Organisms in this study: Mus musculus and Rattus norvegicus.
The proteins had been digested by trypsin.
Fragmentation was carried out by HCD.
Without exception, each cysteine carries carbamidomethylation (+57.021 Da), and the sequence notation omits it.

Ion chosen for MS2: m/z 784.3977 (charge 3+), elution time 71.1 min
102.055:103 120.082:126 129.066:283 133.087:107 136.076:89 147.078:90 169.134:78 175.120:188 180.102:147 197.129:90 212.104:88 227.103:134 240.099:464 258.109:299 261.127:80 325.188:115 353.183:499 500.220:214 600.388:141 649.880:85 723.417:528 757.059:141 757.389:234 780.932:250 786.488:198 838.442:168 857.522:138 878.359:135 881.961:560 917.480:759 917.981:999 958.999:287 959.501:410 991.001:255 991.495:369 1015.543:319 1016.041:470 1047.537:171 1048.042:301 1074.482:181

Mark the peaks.
175.12 = y1 +R, 600.39 = y5, 786.49 = y7 +SV, 857.52 = y8 +A, 649.88 = y12²⁺, 723.42 = y13²⁺ +F, 780.93 = y14²⁺ +D, 838.44 = y15²⁺ +D, 881.96 = y16²⁺ +S, 917.48 = y17²⁺ +A, 991.00 = y18²⁺ +M(ox), 1047.54 = y19²⁺ +L, 258.11 = b2 +EQ, 959.00 = y18-CH4SO²⁺, 1015.54 = y19-CH4SO²⁺, 240.10 = b2-H2O, 353.18 = b3-H2O, 500.22 = b4-H2O, 102.06 = a1, 261.13 = internal-LM(ox), 120.08 = immonium F, 917.98 = y17²⁺ M+1, 959.50 = y18-CH4SO²⁺ M+1, 991.50 = y18²⁺ M+1, 1016.04 = y19-CH4SO²⁺ M+1, 1048.04 = y19²⁺ M+1

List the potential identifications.
EQLM(ox)ASDDFGRDLASVQALLR
Conf.: confident